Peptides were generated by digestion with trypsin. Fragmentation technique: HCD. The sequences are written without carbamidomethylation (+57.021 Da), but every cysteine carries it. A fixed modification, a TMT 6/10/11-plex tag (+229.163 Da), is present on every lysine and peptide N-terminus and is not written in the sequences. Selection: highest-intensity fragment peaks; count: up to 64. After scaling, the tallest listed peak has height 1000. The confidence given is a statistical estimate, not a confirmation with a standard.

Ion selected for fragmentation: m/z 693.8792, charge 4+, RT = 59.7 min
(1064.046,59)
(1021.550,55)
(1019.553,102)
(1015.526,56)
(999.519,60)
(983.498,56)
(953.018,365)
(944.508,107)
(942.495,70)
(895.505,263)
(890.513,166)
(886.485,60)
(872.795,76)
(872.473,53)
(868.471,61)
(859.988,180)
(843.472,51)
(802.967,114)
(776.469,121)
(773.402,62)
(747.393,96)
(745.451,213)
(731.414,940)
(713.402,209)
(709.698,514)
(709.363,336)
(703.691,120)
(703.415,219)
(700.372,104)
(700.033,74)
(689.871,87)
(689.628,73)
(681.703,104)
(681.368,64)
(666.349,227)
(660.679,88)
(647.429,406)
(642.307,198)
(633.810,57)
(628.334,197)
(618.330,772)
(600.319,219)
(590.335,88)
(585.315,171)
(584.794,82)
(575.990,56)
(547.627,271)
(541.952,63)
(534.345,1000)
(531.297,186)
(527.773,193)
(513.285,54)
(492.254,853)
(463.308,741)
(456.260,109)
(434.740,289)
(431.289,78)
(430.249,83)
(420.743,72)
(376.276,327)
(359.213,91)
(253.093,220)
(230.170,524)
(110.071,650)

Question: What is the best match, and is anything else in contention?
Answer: EATSLHDANDKLENELASK
Confidence: 0.99

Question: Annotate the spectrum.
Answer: 110.07 immonium H, 230.17 cleaved tag, 253.09 int HD, 359.21 b1, 376.28 y1, 430.25 b2, 434.74 b6^2, 463.31 y2, 492.25 b7^2, 513.29 b3-H2O, 527.77 b8^2, 531.30 b3, 534.35 y3, 547.63 b11^3, 584.79 b9^2, 585.32 b12^3, 590.34 a4, 600.32 b4-H2O, 618.33 b4, 628.33 b13^3, 642.31 b10^2, 647.43 y4, 666.35 b14^3, 681.37 y14^3, 681.70 y14^3 13C, 689.63 precursor-NH3^4, 703.42 a5, 709.36 b15^3, 709.70 b15^3 13C, 713.40 b5-H2O, 731.41 b5, 745.45 y9^2, 776.47 y5, 802.97 y10^2, 859.99 y11^2, 868.47 b6, 890.51 y6, 895.51 y12^2, 944.51 y13-NH3^2, 953.02 y13^2, 983.50 b7, 1019.55 y7, 1021.55 y14^2

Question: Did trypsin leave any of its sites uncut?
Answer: The number of missed sites is 1: after K11.

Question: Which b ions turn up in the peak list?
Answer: b1, b2, b3, b4, b5, b6, b7, b8, b9, b10, b11, b12, b13, b14 and b15.